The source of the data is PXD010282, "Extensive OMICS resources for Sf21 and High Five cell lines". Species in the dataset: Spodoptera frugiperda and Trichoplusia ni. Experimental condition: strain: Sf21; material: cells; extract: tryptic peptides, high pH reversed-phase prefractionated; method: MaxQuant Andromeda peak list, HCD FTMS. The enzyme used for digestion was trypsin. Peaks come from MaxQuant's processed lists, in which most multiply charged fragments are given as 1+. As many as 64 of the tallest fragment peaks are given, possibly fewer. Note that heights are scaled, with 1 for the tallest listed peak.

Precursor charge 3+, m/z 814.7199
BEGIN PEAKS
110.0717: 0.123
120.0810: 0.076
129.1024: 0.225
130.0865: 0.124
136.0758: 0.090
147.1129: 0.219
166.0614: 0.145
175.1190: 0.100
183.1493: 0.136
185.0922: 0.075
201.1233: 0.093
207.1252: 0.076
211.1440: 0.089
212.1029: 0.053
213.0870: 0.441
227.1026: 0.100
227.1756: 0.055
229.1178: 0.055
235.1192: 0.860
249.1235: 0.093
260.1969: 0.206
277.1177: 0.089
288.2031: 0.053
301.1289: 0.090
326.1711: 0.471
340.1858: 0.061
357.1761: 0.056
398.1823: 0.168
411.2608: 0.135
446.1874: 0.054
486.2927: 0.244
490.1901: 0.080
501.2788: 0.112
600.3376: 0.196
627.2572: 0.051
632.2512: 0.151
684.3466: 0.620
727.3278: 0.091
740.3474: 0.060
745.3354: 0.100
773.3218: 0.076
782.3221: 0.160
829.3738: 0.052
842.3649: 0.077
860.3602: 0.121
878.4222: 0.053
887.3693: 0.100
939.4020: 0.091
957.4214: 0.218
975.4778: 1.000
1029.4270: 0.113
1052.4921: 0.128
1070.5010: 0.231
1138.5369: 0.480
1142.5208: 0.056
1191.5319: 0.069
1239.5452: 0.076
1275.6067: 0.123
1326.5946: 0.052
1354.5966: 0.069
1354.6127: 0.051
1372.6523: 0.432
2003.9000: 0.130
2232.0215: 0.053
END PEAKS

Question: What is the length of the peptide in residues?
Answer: 21 residues in total.

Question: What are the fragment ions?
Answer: y1 +K at 147.1129; y2 +L at 260.1969; y4 +PE at 486.2927; y5 +N at 600.3376; y7 +YD at 878.4222; y8 +P at 975.4778; y9 +Y at 1138.5369; y10 +H at 1275.6067; y11 +P at 1372.6523; y17 at 2003.9000; y19 +DI at 2232.0215; b2 +LP at 211.1440; b3 +D at 326.1711; b7 at 740.3474; b10 +SKD at 1070.5010; y1-H2O at 129.1024; y1-NH3 at 130.0865; b10-H2O at 1052.4921; a2 at 183.1493; internal-PD-CO at 185.0922; internal-DI-CO at 201.1233; internal-PH-CO at 207.1252; internal-NP at 212.1029; internal-PD at 213.0870; internal-PE at 227.1026; internal-DI at 229.1178; internal-PH at 235.1192; internal-HY at 301.1289; internal-PEL at 340.1858; internal-PHY at 398.1823; internal-DSKD at 446.1874; internal-PYDN at 490.1901; internal-PHYPYD at 773.3218; immonium H at 110.0717; immonium Y at 136.0758

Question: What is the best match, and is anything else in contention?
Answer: LPDIGEDSKDPHYPYDNPELK
Confidence: 99%

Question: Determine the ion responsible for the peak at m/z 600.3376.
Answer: m/z 600.3376 corresponds to y5, i.e. the last 5 residues (NPELK), charge 1+.

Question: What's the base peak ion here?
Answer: Identity of m/z 975.4778: y8 - the last 8 residues (PYDNPELK), charge 1+.

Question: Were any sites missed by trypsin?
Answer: 1, on the C-terminal side of K9.